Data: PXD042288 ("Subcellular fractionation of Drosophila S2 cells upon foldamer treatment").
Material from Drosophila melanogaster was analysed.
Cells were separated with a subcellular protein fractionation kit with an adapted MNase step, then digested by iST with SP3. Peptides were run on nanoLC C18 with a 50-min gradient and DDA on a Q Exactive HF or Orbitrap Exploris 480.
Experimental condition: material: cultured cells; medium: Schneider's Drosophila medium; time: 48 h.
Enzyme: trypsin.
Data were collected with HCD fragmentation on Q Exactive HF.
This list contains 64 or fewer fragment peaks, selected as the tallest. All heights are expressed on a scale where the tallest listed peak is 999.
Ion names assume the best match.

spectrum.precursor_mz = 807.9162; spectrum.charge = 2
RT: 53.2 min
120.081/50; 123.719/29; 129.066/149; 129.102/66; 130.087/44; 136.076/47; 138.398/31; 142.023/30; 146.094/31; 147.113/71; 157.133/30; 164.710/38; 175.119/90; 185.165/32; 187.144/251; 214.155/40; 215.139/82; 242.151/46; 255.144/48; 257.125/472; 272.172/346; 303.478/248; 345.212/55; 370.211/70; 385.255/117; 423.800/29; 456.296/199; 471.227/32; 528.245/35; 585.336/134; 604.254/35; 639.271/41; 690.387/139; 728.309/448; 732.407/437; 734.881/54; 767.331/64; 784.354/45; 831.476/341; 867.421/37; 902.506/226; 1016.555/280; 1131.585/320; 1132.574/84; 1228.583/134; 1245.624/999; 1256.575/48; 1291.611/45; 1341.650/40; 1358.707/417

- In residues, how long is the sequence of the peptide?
  Residues: 15.

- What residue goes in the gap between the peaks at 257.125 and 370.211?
  Observed 113.086, residue mass 113.084, matched to leucine or isoleucine (L/I).

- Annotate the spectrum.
  120.081: imm. F; 129.066: b2; 175.119: y1; 214.155: internal QI-CO; 242.151: internal QI; 255.144: y2-NH3; 257.125: b3; 272.172: y2; 370.211: b4; 385.255: y3; 456.296: y4; 585.336: y5; 732.407: y6; 734.881: y13-H2O++; 767.331: b8-NH3; 784.354: b8; 831.476: y7; 902.506: y8; 1016.555: y9; 1131.585: y10; 1245.624: y11; 1358.707: y12

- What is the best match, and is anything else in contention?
  GAQINDNAVFEALPR
Conf.: 99%
Other possibilities: n/a